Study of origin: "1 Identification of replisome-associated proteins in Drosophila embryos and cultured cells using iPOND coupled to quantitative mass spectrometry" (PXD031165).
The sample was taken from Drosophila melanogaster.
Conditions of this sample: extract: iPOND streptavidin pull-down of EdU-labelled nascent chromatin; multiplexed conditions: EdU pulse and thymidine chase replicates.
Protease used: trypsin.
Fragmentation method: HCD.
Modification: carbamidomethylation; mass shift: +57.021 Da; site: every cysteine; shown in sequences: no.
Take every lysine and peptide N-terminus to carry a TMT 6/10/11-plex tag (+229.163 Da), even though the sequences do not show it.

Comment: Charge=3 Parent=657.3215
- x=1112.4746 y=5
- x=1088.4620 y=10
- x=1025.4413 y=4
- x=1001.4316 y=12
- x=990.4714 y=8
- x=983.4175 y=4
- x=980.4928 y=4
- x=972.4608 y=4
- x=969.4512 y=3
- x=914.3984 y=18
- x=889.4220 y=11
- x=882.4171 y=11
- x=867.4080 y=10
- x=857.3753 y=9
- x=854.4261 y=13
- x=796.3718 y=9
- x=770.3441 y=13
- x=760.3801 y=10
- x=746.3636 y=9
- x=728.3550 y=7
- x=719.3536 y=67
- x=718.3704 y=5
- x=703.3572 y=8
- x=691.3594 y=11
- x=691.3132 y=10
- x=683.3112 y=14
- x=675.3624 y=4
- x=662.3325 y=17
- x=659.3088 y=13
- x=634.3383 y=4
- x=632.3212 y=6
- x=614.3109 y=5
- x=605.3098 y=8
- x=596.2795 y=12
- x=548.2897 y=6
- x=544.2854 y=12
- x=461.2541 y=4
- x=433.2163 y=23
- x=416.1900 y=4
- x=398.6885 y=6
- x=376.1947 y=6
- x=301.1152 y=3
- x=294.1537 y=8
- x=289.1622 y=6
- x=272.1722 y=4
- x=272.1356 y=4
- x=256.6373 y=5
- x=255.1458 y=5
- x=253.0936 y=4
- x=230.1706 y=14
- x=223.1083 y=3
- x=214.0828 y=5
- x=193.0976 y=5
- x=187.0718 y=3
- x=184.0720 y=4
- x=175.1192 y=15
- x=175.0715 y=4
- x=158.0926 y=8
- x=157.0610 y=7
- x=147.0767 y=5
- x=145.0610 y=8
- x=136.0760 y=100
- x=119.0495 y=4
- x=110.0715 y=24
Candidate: NNSSAGETLAHDNASPR - 99%
Mods: only the fixed ones | Chemical formula: C76[13C]4H129N26[15N]O31 | Theoretical neutral mass: 1968.9452 Da | Precursor mass error: -1.3 ppm | Share of listed intensity explained: 28% | Backbone bonds with an ion: 11 of 16 | From protein: Nuclear receptor binding SET domain protein (NSD, Q8MT36) | Residues: 155-171 | Species: Drosophila melanogaster | Cleavage: one end was not made by the enzyme | Order not shown by the fragments: N1-S4, N13-S15
Fragment assignments: 110.0715 = imm. H; 158.0926 = y1-NH3; 175.1192 = y1; 230.1706 = intact tag; 255.1458 = y2-NH3; 272.1722 = y2; 301.1152 = internal-DNA; 398.6885 = y7^2; 544.2854 = y5; 614.3109 = b4-H2O; 632.3212 = b4; 659.3088 = y6; 675.3624 = a5; 703.3572 = b5; 760.3801 = b6; 796.3718 = y7; 867.4080 = y8; 889.4220 = b7; 972.4608 = b8-H2O; 980.4928 = y9; 990.4714 = b8